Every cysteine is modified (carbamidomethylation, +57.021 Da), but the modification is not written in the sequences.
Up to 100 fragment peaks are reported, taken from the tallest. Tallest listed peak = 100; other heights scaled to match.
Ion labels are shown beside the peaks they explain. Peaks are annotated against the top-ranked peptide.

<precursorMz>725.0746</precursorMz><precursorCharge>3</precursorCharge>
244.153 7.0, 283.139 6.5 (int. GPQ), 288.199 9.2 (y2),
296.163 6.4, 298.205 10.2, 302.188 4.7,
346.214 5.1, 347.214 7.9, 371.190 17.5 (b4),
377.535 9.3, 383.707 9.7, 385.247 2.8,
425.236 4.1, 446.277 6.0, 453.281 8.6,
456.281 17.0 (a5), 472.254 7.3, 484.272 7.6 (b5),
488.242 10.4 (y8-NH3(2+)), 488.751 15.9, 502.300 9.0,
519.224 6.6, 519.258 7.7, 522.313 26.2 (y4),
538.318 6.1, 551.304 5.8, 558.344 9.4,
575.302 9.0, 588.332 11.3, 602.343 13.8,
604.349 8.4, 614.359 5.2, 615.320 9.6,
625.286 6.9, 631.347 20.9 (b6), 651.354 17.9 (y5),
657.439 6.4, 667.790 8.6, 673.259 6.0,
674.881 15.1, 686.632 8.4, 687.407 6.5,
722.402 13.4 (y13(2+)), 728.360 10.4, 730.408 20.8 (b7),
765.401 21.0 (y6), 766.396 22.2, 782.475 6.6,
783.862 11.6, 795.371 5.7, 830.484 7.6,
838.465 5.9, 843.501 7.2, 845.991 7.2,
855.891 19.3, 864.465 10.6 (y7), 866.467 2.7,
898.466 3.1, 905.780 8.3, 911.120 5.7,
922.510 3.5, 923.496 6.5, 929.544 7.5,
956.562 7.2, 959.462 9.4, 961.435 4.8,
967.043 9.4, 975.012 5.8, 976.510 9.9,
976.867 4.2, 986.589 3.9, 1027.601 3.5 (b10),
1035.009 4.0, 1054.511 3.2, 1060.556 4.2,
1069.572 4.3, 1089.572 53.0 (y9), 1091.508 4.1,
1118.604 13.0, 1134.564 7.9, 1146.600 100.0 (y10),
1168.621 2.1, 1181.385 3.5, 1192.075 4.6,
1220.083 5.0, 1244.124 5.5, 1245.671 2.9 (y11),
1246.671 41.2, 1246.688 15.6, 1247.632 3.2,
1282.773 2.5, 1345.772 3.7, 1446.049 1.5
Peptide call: AGIEIFVVVVGPQVNEPHIR [0.99]
Elemental formula: C100H161N27O27; Calculated mass: 2172.2055 Da; Precursor error: -1.6 ppm; Bonds covered: 12 of 19; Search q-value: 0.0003

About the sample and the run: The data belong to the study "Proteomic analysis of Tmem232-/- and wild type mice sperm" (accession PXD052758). The sample comes from Mus musculus. Sample conditions: material: sperm from caudal epididymis; time: 8 weeks old; multiplexed genotypes: Tmem232 knockout and wild type. Cleavage enzyme: trypsin. Instrument | timsTOF Pro. Where isotope peaks gave a fragment's charge, it was converted to its singly charged m/z.